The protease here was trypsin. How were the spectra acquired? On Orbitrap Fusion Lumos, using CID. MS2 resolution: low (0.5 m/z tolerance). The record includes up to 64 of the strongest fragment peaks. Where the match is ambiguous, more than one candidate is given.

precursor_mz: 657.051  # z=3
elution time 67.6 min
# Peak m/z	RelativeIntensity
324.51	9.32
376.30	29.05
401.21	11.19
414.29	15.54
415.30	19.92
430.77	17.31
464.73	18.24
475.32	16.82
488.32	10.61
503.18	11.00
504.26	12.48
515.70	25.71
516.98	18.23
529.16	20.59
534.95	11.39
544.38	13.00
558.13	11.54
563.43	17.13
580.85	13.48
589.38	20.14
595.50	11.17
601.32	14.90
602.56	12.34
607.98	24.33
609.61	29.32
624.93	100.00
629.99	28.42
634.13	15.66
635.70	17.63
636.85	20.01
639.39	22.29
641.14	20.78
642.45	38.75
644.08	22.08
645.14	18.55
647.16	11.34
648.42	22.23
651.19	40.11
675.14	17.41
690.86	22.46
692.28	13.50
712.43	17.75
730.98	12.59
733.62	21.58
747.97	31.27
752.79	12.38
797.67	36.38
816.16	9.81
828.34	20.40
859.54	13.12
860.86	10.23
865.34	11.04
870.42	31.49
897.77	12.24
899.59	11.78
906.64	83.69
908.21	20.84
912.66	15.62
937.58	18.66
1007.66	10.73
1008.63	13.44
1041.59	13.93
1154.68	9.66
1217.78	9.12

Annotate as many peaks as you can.
376.30 y1+, 475.32 y2+, 589.38 y3+, 912.66 y5+, 1041.59 y6+, 635.70 y8++, 415.30 b3++, 1217.78 b6+, 609.61 b6++, 690.86 b7++, 747.97 b8++, 797.67 b9++, 651.19 precursor-H2O+++

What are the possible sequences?
[+229.1629]-LK[+229.1629]EVEC[+57.0215]YNVK[+229.1629] - 0.99

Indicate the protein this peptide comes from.
Kelch repeat and BTB domain-containing protein 6 (KBTBD6, Q86V97), residues 451 to 460.